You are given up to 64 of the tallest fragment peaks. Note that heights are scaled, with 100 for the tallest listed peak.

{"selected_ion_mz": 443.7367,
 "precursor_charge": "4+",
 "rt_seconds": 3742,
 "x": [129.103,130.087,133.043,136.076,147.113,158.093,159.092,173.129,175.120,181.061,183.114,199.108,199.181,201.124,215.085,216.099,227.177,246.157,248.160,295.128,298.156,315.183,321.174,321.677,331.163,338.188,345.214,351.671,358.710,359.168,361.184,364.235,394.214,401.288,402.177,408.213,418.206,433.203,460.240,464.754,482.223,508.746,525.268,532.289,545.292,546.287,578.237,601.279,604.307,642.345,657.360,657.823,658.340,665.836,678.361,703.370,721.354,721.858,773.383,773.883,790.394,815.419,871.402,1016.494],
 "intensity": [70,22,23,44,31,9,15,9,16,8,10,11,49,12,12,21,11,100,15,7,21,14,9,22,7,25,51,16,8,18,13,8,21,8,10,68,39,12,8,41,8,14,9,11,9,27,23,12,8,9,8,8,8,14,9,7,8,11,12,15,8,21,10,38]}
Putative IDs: {"ILSQWKPEDSKDPTK": "very strong"}
Molecular formula: C79H126N20O26 | Calculated mass: 1770.9152 Da | Mass error: +1.4 ppm | Matched intensity: 37% | Bonds covered: 9 of 14 | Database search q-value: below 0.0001 | Stretches of unproven order: S3-Q4, W5-K6, P7-E8, S10-K11
Peak labels: y1-H2O = 129.10, y3 = 345.21, a2 = 199.18, y9 = 1016.49, y1 = 147.11, y6++ = 338.19, y1-NH3 = 130.09, y13++ iso1 = 773.88, y2 = 248.16, Imm-W = 159.09, y9++ = 508.75, y11++ = 665.84, y13++ = 773.38, b2 = 227.18, y12-NH3++ iso1 = 721.86, int(SQW) = 402.18, y4 = 460.24, y12-NH3++ = 721.35, y7 = 790.39, y6-NH3 = 658.34, y6-H2O = 657.36, int(DSK) = 331.16

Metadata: Sample organism: Mus musculus. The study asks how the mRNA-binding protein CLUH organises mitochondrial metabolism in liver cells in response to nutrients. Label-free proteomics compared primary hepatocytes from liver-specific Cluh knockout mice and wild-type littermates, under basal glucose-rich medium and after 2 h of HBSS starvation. Digest: trypsin. Instrument and fragmentation method: Q Exactive, HCD.